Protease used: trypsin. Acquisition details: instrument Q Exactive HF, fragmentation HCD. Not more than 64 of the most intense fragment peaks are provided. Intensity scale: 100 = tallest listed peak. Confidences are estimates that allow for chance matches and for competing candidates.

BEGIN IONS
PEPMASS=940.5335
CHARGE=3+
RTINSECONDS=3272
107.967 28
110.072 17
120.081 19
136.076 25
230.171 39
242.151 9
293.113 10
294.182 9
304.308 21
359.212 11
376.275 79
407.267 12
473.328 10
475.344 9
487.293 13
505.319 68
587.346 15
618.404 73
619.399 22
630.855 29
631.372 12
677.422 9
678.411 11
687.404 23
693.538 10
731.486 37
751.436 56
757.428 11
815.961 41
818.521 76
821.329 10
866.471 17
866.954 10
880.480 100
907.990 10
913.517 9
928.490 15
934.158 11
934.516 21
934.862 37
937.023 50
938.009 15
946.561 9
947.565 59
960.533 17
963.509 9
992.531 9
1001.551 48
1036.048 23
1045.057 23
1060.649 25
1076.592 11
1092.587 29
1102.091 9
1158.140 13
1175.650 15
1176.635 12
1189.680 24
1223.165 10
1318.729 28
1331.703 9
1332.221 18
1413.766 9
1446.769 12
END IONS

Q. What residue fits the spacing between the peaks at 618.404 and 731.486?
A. The gap is 113.082, which matches leucine or isoleucine (L/I), residue mass 113.084.

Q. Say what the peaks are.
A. 376.275 y1 +K[+229.1629], 505.319 y2 +E, 618.404 y3 +L, 731.486 y4 +L, 818.521 y5 +S, 947.565 y6 +E, 1060.649 y7 +L, 1189.680 y8 +E, 1318.729 y9 +E, 1446.769 y10 +Q, 359.212 b1 +[+229.1629]-E, 487.293 b4++ +K[+229.1629]EQ, 587.346 b6++ +LS, 630.855 b7++ +S, 687.404 b8++ +L, 751.436 b9++ +Q, 815.961 b10++ +E, 880.480 b11++ +E, 937.023 b12++ +L, 1001.551 b13++ +E, 1045.057 b14++ +S, 1158.140 b16++ +LL, 678.411 b8-H2O++, 928.490 b12-NH3++, 992.531 b13-H2O++, 1036.048 b14-H2O++, 1092.587 b15-H2O++, 934.516 prec-H2O+++, 934.862 prec-NH3+++, 242.151 int. QL, 230.171 cleaved tag

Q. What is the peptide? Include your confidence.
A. [+229.1629]-EK[+229.1629]EQLSSLQEELESLLEK[+229.1629], probability 0.99

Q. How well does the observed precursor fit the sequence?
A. The expected m/z is 940.5334, making the error +0.1 ppm.

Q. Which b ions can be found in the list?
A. b1, b4, b6, b7, b8, b9, b10, b11, b12, b13, b14 and b16.

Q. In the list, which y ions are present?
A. y1, y2, y3, y4, y5, y6, y7, y8, y9 and y10.